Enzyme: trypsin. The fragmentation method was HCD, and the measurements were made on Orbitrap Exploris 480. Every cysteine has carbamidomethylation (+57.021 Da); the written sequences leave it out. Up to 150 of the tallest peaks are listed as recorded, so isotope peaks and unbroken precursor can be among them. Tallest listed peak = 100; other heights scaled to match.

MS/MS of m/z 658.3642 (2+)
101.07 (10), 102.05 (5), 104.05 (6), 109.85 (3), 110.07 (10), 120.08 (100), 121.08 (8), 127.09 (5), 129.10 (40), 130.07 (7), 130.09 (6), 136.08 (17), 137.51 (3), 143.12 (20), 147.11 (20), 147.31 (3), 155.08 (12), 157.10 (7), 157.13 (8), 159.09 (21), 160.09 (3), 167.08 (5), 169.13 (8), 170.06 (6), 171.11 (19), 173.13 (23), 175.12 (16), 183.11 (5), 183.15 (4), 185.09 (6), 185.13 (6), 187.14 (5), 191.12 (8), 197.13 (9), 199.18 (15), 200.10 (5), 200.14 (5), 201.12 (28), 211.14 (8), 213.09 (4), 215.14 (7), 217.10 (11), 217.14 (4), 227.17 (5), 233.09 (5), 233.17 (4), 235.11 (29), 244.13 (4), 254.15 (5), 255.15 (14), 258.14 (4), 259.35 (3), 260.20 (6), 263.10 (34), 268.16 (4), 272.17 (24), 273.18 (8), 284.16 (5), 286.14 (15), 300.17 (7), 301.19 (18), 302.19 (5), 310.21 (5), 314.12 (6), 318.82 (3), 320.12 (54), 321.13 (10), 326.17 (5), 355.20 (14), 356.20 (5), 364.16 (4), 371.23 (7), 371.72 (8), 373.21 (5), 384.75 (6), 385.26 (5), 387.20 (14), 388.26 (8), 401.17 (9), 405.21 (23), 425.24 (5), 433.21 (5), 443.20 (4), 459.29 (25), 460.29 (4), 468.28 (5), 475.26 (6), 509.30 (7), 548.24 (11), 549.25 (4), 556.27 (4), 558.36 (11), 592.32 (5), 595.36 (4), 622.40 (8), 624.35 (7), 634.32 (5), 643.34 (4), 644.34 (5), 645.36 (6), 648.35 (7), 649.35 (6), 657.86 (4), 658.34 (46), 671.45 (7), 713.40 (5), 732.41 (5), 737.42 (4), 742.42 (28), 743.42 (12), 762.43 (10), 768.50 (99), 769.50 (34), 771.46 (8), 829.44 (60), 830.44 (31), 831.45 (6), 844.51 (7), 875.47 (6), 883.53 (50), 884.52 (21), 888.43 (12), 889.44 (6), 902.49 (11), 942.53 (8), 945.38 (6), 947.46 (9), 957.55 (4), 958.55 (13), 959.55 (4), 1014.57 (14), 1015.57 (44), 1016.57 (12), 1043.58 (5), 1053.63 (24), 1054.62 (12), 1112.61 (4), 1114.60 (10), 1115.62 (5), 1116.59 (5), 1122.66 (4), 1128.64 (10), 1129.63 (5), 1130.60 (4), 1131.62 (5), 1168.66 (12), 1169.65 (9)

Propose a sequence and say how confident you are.
FDGLDPLVAQIK [0.99]

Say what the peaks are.
101.07 Imm-Q, 120.08 Imm-F, 121.08 Imm-F isotope, 129.10 y1-H2O, 130.09 y1-NH3, 147.11 y1, 235.11 a2, 260.20 y2, 263.10 b2, 286.14 DGL internal, 310.21 PLV internal, 320.12 b3, 321.13 b3 isotope, 326.17 LDP internal, 371.23 y3-NH3, 384.75 y7++, 385.26 y7++ isotope, 388.26 y3, 401.17 DGLD internal, 405.21 a4, 425.24 DPLV internal, 433.21 b4, 459.29 y4, 509.30 PLVAQ internal, 548.24 b5, 558.36 y5, 622.40 PLVAQI internal, 671.45 y6, 768.50 y7, 769.50 y7 isotope, 883.53 y8, 884.52 y8 isotope, 1053.63 y10, 1168.66 y11

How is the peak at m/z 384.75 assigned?
Assignment for m/z 384.75: y7++, i.e. the last 7 residues (PLVAQIK), charge 2+.

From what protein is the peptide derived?
Riboflavin biosynthesis protein (ribF, Q1MKX1, Rhizobium johnstonii), residues 290 to 301 (not unique: other genes encoding it, 13).

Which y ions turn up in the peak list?
y1, y2, y3, y4, y5, y6, y7, y8, y10 and y11.